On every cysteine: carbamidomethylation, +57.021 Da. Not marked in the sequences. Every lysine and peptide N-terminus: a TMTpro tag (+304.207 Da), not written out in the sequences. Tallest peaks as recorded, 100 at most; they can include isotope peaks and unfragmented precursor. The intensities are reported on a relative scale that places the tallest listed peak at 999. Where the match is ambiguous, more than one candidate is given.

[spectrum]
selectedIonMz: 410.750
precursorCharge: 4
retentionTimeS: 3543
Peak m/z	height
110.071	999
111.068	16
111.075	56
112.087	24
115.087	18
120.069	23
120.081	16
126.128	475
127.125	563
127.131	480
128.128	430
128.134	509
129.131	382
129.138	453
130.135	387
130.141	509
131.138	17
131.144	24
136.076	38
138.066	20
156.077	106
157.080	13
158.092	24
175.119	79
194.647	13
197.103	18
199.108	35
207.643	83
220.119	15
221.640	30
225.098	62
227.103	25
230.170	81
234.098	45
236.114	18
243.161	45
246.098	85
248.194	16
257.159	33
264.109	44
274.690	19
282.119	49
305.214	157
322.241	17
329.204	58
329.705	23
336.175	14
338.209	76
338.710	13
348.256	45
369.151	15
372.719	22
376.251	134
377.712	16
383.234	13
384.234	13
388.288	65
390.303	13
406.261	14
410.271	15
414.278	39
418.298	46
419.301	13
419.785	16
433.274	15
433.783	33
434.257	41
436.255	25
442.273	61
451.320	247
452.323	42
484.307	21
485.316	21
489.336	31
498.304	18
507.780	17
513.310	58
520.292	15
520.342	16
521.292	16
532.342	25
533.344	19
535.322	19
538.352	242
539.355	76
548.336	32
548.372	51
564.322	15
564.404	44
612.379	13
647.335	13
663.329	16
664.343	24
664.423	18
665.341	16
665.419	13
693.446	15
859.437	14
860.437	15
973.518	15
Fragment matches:
| m/z | ion |
|---|---|
| 451.320 | y1 +K |
| 564.404 | y2 +L |
| 693.446 | y3 +E |
| 376.251 | b1 +A |
| 513.310 | b2 +H |
| 257.159 | b2(2+) |
| 612.379 | b3 +V |
| 348.256 | a1 |
| 485.316 | a2 |
| 110.071 | immonium H |
| 305.214 | intact tag |
| 126.128 | reporter ion |
| 127.125 | reporter ion |
| 127.131 | reporter ion |
| 128.128 | reporter ion |
| 128.134 | reporter ion |
| 129.131 | reporter ion |
| 129.138 | reporter ion |
| 130.135 | reporter ion |
| 130.141 | reporter ion |
| 131.138 | reporter ion |
| 131.144 | reporter ion |
| 111.075 | immonium H+i |
| 452.323 | y1+i |
Proposed peptide: AHVTHPELK (prob. 0.99)
Chemical formula: C62[13C]14H124N16[15N]4O19
Calculated mass: 1638.9703 Da
Matched intensity: 71%
Neutral mass: 1638.971 Da
Residues whose order the peaks leave open: T4-P6

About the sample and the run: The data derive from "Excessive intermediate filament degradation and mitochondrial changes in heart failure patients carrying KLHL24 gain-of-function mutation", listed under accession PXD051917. Sample from Homo sapiens. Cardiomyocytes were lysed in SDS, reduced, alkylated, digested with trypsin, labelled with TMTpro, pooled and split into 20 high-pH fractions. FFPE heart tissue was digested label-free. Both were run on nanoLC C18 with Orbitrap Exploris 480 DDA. Proteins were cut into peptides with trypsin. Instrument used: Orbitrap Exploris 480. Fragmentation used: HCD.